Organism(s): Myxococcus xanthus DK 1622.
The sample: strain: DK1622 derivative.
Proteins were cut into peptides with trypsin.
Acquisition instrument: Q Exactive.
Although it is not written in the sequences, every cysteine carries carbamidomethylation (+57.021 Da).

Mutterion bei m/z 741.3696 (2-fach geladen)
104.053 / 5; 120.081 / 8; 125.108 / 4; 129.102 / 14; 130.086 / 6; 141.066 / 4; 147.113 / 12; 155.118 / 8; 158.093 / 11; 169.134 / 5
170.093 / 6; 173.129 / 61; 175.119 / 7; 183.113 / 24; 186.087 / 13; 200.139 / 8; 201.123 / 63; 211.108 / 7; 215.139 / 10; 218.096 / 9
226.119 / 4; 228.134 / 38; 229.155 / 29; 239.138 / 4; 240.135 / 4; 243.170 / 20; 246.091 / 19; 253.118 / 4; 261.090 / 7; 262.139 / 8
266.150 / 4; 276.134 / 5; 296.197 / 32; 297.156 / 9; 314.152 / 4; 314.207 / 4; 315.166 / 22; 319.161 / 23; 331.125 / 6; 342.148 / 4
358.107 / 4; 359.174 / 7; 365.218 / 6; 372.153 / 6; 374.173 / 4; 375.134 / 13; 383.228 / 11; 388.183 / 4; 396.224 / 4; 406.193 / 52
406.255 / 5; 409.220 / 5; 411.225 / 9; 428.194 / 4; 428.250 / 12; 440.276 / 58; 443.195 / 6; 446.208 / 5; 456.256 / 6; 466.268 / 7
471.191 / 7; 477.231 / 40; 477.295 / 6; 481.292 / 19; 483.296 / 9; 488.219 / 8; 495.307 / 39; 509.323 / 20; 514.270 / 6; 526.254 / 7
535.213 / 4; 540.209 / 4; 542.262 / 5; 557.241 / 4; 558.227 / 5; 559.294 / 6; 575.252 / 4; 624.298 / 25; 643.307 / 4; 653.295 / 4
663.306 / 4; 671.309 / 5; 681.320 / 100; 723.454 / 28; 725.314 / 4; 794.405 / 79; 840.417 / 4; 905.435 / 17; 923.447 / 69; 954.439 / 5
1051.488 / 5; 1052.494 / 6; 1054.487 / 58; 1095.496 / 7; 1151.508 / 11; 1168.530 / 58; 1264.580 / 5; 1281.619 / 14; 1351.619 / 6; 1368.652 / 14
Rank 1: LSLNMELGFASGDK
Posterior probability: 99%
PTMs: none; Theoretical neutral mass: 1480.7232 Da; Explained intensity: 68%; Bond coverage: 13 of 13; Protein: TIGR04551 family protein (MXAN_5931, Q1CZV5); Location: 495-508; Species: Myxococcus xanthus; Order taken from the database: none
Peaks accounted for: [(104.053, "Imm-M"), (120.081, "Imm-F"), (129.102, "y1-H2O"), (130.086, "y1-NH3"), (147.113, "y1"), (173.129, "a2"), (183.113, "b2-H2O"), (200.139, "int LN-CO"), (201.123, "b2"), (218.096, "int NM-CO"), (228.134, "int LN"), (246.091, "int NM"), (261.090, "int ME"), (262.139, "y2"), (276.134, "int GFA"), (296.197, "b3-H2O"), (297.156, "int SLN-H2O"), (314.207, "b3"), (315.166, "int SLN"), (319.161, "y3"), (331.125, "int ASGD"), (359.174, "int LNM"), (374.173, "int MEL"), (375.134, "int NME"), (388.183, "y4-H2O"), (406.193, "y4"), (411.225, "b4-NH3"), (428.250, "b4"), (446.208, "int SLNM"), (477.231, "y5"), (488.219, "int LNME"), (542.262, "b5-NH3"), (559.294, "b5"), (624.298, "y6"), (663.306, "y7-H2O"), (671.309, "b6-NH3"), (681.320, "y7"), (794.405, "y8"), (905.435, "y9-H2O"), (923.447, "y9"), (1054.487, "y10"), (1151.508, "y11-NH3"), (1168.530, "y11"), (1264.580, "y12-NH3"), (1281.619, "y12"), (1351.619, "y13-NH3"), (1368.652, "y13")]